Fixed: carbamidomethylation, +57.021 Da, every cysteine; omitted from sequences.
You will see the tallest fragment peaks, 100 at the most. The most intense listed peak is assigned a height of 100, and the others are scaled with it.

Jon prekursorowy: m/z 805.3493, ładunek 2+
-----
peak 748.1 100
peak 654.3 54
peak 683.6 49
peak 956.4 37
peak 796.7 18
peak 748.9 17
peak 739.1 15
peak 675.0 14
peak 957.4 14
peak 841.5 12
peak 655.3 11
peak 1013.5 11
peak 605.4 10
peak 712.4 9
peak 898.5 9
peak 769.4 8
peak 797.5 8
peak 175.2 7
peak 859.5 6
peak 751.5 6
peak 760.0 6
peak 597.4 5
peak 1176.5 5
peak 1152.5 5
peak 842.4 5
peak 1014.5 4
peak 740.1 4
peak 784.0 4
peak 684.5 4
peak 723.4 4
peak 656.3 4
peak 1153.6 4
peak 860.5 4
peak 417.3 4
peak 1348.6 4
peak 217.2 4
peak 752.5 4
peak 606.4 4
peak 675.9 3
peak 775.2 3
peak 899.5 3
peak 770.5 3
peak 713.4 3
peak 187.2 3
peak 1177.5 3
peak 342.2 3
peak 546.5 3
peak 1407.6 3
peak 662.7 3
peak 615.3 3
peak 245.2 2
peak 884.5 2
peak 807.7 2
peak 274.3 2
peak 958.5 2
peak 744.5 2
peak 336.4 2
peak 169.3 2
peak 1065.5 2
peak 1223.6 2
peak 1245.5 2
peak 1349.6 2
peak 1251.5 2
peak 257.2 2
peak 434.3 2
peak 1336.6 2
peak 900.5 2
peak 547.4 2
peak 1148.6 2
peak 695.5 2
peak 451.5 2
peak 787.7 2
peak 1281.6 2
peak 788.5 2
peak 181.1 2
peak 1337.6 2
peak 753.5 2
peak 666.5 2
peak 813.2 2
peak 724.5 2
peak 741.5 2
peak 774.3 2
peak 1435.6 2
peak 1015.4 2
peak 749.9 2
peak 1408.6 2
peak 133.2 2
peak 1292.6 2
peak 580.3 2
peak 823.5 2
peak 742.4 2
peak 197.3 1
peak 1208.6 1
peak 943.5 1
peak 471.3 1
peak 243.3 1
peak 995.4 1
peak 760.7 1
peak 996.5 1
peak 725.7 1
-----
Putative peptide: DEPVRDEN[+0.9840]GYCVR
Reliability: 99%
Next best: none found
Formula: C65H100N20O26S; Organism: Homo sapiens; Neutral mass: 1608.684 Da
Assigned peaks:
* 748.1 = y(12)(2+)
* 654.3 = y(5)
* 683.6 = y(11)(2+)
* 956.4 = b(8)
* 796.7 = prec-H2O(2+)
* 739.1 = y(12)-H2O(2+)
* 957.4 = b(8) isotope
* 841.5 = b(7)
* 655.3 = y(5) isotope
* 1013.5 = y(8) or b(9)
* 712.4 = b(6)
* 898.5 = y(7)
* 769.4 = y(6)
* 175.2 = y(1)
* 1176.5 = b(10)
* 1152.5 = y(9)-NH3
* 842.4 = b(7) isotope
* 1153.6 = y(9)-NH3 isotope
* 417.3 = y(3)-NH3
* 1348.6 = y(11)-NH3
* 217.2 = a(2)
* 899.5 = y(7) isotope
* 770.5 = y(6) isotope
* 713.4 = b(6) isotope
* 1177.5 = b(10) isotope
* 342.2 = b(3)
* 1407.6 = a(12)
* 245.2 = b(2)
* 274.3 = y(2)
* 1349.6 = y(11)-NH3 isotope
* 1251.5 = y(10)-NH3
* 257.2 = y(2)-NH3
* 434.3 = y(3)
* 1336.6 = b(11)
* 1337.6 = b(11) isotope
* 1435.6 = b(12)

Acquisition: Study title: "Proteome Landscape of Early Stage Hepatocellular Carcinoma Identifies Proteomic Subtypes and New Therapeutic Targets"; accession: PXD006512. Sample from Homo sapiens. Digestion: trypsin. Data were collected with HCD fragmentation on Orbitrap Fusion. Expect fragment mass errors of up to 0.5 m/z.